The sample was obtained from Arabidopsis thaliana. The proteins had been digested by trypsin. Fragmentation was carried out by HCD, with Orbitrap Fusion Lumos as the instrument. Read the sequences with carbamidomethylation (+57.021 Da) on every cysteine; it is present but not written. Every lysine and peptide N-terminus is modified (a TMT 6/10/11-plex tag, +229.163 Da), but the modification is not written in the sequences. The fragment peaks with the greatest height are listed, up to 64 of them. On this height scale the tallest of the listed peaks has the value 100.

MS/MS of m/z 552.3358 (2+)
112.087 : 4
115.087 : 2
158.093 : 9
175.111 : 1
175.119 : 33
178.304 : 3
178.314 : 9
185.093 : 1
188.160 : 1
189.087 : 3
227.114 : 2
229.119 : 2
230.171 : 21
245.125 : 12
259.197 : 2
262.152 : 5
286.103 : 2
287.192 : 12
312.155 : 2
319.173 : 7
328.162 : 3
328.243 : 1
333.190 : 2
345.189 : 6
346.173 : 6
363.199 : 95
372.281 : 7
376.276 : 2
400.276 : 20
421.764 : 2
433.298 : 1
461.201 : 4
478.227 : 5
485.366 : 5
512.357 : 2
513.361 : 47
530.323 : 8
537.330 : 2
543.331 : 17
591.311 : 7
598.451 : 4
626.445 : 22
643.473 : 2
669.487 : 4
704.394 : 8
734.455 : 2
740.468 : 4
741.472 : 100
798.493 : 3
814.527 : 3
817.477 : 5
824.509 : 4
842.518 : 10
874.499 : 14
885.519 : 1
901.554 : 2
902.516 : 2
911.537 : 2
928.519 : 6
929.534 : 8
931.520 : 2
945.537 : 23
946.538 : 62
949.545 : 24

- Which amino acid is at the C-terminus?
  Arginine (R).

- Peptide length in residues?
  Its length is 8 residues.

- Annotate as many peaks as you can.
  y1 +R (175.119); y2 +S (262.152); y3 +T (363.199); y4 +D (478.227); y5 +I (591.311); y6 +L (704.394); y7 +L (817.477); b1 +G (287.192); b2 +L (400.276); b3 +L (513.361); b4 +I (626.445); b5 +D (741.472); b6 +T (842.518); y1-NH3 (158.093); y2-NH3 (245.125); y3-H2O (345.189); y3-NH3 (346.173); y4-NH3 (461.201); b6-H2O (824.509); b7-H2O (911.537); a1 (259.197); a2 (372.281); a3 (485.366); a4 (598.451); a6 (814.527); precursor-H2O^2 (543.331); int TS (189.087); int ID (229.119); immonium R-NH3 (112.087); whole tag (230.171)

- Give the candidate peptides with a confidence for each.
  1. GLLIDTSR - almost certain

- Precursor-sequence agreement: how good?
  Calculated m/z 552.3347 implies an error of +1.9 ppm.

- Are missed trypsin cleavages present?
  Missed sites: 0.

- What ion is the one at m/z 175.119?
  The ion at m/z 175.119 is y1, corresponding to the last residue (R), charge 1+.